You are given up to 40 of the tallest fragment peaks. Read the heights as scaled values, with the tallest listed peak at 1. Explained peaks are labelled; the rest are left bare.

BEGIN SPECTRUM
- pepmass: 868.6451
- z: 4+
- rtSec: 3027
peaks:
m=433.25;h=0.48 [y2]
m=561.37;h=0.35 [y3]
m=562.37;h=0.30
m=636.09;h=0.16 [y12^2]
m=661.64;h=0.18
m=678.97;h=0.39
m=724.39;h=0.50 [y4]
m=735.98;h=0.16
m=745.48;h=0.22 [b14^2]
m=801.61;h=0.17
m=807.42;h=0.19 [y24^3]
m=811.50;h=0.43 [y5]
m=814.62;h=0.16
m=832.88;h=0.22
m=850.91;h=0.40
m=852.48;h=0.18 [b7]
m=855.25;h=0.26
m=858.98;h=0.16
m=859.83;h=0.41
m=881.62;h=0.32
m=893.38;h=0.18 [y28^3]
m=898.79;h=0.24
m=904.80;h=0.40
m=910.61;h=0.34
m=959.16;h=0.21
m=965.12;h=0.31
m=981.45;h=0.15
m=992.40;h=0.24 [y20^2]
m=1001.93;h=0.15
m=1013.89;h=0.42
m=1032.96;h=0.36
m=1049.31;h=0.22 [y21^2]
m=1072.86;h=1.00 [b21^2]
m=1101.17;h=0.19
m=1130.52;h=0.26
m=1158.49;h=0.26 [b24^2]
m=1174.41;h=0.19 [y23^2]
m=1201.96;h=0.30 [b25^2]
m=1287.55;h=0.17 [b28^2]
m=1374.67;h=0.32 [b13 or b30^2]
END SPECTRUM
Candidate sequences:
* [TMT6plex]-SGGNSYGSGGASYN[Deamidated]PGSHGGYGGGSGGGSSYQGK[TMT6plex], 40%
* [TMT6plex]-SGGNSYGSGGASYNPGSHGGYGGGSGGGSSYQGK[TMT6plex] picked at isotope +1, 15%
* [TMT6plex]-SGGN[Deamidated]SYGSGGASYNPGSHGGYGGGSGGGSSYQGK[TMT6plex], 10%
Neutral mass: 3470.551 Da

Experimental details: organism=Homo sapiens. Experimental condition: strain: SH-SY5Y; material: cell lysate; extract: streptavidin enrichment of probe-labelled proteins. Enzyme used for proteolysis: trypsin. MS2 spectra: CID, acquired on Orbitrap Fusion Lumos. Fragment masses are of low resolution, good to about 0.5 m/z.